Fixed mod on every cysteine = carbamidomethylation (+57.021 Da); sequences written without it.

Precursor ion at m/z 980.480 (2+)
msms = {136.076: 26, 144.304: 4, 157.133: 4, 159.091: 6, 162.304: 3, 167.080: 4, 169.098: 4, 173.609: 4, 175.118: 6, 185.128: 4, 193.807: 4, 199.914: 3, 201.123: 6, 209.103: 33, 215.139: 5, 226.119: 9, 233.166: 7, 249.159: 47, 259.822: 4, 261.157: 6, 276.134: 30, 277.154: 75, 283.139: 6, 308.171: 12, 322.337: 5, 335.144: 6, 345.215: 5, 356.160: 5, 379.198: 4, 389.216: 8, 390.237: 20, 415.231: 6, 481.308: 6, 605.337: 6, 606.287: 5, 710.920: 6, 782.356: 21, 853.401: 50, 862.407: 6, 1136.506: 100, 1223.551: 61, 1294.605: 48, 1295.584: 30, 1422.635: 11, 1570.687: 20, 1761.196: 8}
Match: LYIFQASPADAGQYVCR picked at isotope +1, highly likely, 90%
PTMs: only the fixed ones | Elemental formula: C88H131N23O26S | Monoisotopic mass: 1957.9356 Da | Explained intensity: 70% | Bonds covered: 10 of 16 | From protein: Basement membrane-specific heparan sulfate proteoglycan core protein (HSPG2, P98160) | Protein's organism: Homo sapiens | Measured neutral mass: 1958.945 Da (M+1 peak) | Order not shown by the fragments: L1-Y2, P8-D10, G12-V15
Annotation: 136.076 = immonium Y, 169.098 = internal-PA, 175.118 = y1, 233.166 = internal-IF-CO, 249.159 = a2, 261.157 = internal-IF, 276.134 = internal-FQ, 277.154 = b2, 335.144 = y2, 389.216 = internal-IFQ, 390.237 = b3, 782.356 = y6, 853.401 = y7, 1136.506 = y10, 1223.551 = y11, 1294.605 = y12, 1422.635 = y13

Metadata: The sample derives from Homo sapiens. Recorded for this sample: material: colon mucosa biopsy (sigmoid); clinical group: healthy control; method: nanoLC C18, Q Exactive Plus, positive DDA, label-free. The peptides come from proteins digested with trypsin. The technique used to fragment the peptides was HCD.